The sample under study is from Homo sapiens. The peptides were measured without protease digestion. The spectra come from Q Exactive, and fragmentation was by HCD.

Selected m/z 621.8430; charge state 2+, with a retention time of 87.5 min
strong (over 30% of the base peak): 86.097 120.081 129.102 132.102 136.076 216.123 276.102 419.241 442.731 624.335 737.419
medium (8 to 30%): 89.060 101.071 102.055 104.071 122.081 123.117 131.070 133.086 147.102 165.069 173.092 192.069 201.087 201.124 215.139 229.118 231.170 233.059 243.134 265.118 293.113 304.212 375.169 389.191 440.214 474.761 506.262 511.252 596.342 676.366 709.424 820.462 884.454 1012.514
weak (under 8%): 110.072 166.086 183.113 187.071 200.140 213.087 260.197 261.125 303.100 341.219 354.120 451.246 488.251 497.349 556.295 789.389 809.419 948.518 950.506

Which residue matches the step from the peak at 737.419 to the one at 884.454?
Difference 147.035, in line with methionine (M) with oxidation (residue mass 147.035).

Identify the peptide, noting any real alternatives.
  [-17.0265]-QEKAALIM[+15.9949]QVL | confident

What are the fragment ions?
132.102 (y_1), 231.170 (y_2), 506.262 (y_4), 440.214 (b_4), 511.252 (b_5), 624.335 (b_6), 737.419 (b_7), 884.454 (b_8), 442.731 (b_8++), 1012.514 (b_9), 556.295 (b_10++), 341.219 (y_3-H2O), 488.251 (y_4-H2O), 820.462 (b_8-CH4SO), 948.518 (b_9-CH4SO), 213.087 (a_2), 596.342 (a_6), 709.424 (a_7), 375.169 (internal M[+15.9949]QV), 86.097 (Imm-L/I), 101.071 (Imm-Q), 102.055 (Imm-E)